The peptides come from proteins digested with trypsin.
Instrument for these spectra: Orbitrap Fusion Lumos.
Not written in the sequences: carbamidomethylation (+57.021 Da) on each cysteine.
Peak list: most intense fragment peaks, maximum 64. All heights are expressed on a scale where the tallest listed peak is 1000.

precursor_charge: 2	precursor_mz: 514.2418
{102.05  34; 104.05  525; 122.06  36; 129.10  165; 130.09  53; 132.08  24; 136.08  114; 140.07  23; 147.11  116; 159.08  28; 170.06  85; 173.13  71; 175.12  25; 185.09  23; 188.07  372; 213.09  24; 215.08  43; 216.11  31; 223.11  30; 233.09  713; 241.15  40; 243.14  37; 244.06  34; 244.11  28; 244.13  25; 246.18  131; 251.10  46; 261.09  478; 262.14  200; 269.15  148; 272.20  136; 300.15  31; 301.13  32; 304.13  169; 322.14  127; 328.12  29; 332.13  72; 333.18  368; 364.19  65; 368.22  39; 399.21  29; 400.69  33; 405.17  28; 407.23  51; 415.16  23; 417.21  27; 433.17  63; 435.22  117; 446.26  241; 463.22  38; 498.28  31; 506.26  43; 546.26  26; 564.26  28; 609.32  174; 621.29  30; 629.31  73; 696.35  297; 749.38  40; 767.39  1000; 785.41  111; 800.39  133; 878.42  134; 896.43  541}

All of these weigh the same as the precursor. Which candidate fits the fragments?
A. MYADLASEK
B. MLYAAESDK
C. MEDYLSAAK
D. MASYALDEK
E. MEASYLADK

Result: E, MEASYLADK. Matches among the b and y ions: 2 for A, 3 for B, 4 for C, 2 for D and 10 for E.

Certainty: 0.99
Peak annotations: imm E = 102.05 | imm M = 104.05 | y1-H2O = 129.10 | y1-NH3 = 130.09 | imm Y = 136.08 | y1 = 147.11 | AS internal = 159.08 | SY-CO internal = 223.11 | a2 = 233.09 | y2-H2O = 244.13 | SY internal = 251.10 | b2 = 261.09 | y2 = 262.14 | LAD internal = 300.15 | a3 = 304.13 | ASY internal = 322.14 | b3 = 332.13 | y3 = 333.18 | SYL internal = 364.19 | ASYL internal = 435.22 | y4 = 446.26 | YLAD internal = 463.22 | y5 = 609.32 | y6 = 696.35 | y7-H2O = 749.38 | y7 = 767.39 | y8-H2O = 878.42 | y8 = 896.43